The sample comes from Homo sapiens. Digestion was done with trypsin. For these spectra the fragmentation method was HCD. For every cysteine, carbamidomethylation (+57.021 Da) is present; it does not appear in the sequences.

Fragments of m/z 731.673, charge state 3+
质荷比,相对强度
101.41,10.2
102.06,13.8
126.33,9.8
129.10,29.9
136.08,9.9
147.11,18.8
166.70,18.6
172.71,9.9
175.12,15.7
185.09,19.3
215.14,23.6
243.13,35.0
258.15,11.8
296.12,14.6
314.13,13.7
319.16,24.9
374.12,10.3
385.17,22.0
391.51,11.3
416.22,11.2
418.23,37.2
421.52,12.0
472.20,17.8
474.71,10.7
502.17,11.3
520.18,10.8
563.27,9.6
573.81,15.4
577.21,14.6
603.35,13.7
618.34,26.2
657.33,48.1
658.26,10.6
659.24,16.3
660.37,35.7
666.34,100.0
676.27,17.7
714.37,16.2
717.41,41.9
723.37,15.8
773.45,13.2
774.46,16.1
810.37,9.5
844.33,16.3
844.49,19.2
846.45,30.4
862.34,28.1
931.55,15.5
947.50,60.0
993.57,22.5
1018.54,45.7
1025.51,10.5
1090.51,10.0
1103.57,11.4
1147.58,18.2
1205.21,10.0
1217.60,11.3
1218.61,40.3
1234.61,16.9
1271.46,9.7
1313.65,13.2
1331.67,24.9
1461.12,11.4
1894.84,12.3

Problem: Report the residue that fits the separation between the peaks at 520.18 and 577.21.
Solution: Spacing 57.03 -> glycine (G), residue mass 57.02.

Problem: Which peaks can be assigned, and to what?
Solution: immonium E 102.06; y1-H2O 129.10; y1 147.11; PS internal 185.09; EPS-H2O internal 296.12; EPS internal 314.13; y3 319.16; PSEA internal 385.17; y4 418.23; b5-H2O 502.17; b5 520.18; b6 577.21; y6 618.34; y13-H2O²⁺ 657.33; b7-H2O 658.26; b7-NH3 659.24; y13²⁺ 666.34; b7 676.27; y7 717.41; b9-H2O 844.33; y8 846.45; b9 862.34; y9 947.50; y10 1018.54; y11 1147.58; y12 1234.61; y13-H2O 1313.65; y13 1331.67

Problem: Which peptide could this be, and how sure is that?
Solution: CSNSAGVGEPSEATEVTVVGDK
Confidence: 0.99

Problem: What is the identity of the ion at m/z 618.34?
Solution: Peak m/z 618.34 -> y6: the last 6 residues (TVVGDK), charge 1+.

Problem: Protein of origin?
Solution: Myomesin-1 (MYOM1, P52179), residues 714 to 735.

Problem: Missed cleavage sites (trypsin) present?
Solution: Missed sites: 0.

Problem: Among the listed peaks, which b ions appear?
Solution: b5, b6, b7 and b9.